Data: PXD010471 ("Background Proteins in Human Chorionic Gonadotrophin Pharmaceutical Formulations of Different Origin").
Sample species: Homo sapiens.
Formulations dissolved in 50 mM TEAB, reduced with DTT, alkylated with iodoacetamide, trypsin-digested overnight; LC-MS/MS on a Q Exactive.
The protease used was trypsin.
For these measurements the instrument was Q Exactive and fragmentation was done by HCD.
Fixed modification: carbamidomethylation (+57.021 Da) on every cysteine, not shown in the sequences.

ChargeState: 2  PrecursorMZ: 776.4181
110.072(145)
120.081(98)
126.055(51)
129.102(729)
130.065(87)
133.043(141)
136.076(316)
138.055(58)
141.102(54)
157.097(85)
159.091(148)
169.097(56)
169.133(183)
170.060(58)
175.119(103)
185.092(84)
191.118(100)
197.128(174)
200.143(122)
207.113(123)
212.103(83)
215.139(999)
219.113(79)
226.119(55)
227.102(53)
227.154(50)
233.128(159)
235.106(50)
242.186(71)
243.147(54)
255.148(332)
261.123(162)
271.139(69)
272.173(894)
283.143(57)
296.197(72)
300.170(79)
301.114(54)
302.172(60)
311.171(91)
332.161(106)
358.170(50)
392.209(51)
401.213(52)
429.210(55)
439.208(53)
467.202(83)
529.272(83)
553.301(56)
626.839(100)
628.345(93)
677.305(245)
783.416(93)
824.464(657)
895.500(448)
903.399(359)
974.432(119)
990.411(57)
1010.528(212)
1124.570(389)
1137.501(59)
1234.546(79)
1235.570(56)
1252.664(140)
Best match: WLKNDAPVVQEPR
Reliability: secure
Formula: C70H110N20O20 | Calculated mass: 1550.8205 Da | Bond coverage: 10 of 12 | Taxon: Homo sapiens | Neutral mass: 1550.822 Da | Residues whose order the peaks leave open: W1-L2, P7-V8
Peak identities: 175.119 [y1+], 272.173 [y2+], 401.213 [y3+], 529.272 [y4+], 628.345 [y5+], 824.464 [y7+], 895.500 [y8+], 1010.528 [y9+], 1124.570 [y10+], 1252.664 [y11+], 626.839 [y11++], 300.170 [b2+], 255.148 [y2-NH3+], 296.197 [int(PVV)], 301.114 [int(NDA)], 358.170 [int(KND)], 429.210 [int(KNDA)], 553.301 [int(PVVQE)], 159.091 [immonium W]